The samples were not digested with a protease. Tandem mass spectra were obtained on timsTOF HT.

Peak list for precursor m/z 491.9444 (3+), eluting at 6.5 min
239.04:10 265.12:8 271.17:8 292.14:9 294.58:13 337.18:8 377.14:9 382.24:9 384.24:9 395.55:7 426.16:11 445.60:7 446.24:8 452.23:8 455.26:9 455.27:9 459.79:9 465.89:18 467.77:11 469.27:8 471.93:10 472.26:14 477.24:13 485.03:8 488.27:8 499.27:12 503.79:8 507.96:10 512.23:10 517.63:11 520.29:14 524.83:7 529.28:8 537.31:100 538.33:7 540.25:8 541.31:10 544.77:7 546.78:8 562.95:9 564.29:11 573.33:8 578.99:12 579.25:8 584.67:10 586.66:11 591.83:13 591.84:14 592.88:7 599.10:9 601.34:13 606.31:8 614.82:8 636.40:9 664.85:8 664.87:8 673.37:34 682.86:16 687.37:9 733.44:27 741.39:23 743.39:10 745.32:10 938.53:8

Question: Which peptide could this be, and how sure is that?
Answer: KYTYGKPVPGHVK
Estimated confidence: 99%
Lower-ranked matches: none in contention

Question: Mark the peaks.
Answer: 520.29 y5-NH3, 537.31 y5, 541.31 y10^2, 591.84 y11^2, 606.31 b11-NH3^2, 664.85 y12-NH3^2, 673.37 y12^2, 733.44 y7, 741.39 b6